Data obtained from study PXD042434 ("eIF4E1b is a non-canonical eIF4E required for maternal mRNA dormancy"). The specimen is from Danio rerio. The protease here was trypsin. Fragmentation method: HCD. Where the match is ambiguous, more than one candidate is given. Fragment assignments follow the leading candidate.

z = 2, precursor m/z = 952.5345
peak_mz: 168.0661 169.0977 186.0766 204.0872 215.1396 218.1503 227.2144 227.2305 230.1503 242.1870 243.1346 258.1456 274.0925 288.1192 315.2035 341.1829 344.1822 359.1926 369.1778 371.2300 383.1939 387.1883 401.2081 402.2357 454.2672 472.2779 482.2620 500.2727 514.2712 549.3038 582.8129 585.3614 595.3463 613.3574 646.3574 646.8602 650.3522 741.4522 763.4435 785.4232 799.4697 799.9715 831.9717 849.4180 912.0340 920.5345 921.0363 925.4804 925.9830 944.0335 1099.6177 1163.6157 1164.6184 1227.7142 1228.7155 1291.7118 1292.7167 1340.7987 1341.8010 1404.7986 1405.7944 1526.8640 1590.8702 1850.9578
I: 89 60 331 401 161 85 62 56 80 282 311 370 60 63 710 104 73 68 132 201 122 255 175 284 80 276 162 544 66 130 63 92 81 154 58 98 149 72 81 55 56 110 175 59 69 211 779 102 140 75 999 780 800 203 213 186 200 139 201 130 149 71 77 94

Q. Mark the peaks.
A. 218.1503 is y2 | 315.2035 is y3 | 402.2357 is y4 | 549.3038 is y5 | 650.3522 is y6 | 763.4435 is y7 | 1163.6157 is y11 | 1291.7118 is y12 | 646.3574 is y12++ | 1404.7986 is y13 | 243.1346 is b2 | 344.1822 is b3 | 401.2081 is b4 | 500.2727 is b5 | 613.3574 is b6 | 741.4522 is b7 | 1099.6177 is y11-CH4SO | 1227.7142 is y12-CH4SO | 1340.7987 is y13-CH4SO | 383.1939 is b4-H2O | 482.2620 is b5-H2O | 595.3463 is b6-H2O | 215.1396 is a2 | 472.2779 is a5 | 585.3614 is a6 | 920.5345 is precursor-CH4SO++ | 258.1456 is internal-TGV | 288.1192 is internal-ETG | 371.2300 is internal-TGVL | 387.1883 is internal-ETGV | 514.2712 is internal-PGM[Oxidation]VL | 1164.6184 is y11 13C | 1228.7155 is y12-CH4SO 13C | 1292.7167 is y12 13C | 1341.8010 is y13-CH4SO 13C | 1405.7944 is y13 13C

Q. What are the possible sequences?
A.
1. IETGVLKPGM[Oxidation]VLTFSPAK (prob. 98%)

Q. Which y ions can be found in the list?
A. y2, y3, y4, y5, y6, y7, y11, y12 and y13.

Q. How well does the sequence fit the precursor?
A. Referenced to the computed m/z of 952.5317, the error is +2.9 ppm.

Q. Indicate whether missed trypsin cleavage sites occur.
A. There are none.

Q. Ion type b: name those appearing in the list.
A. b2, b3, b4, b5, b6 and b7.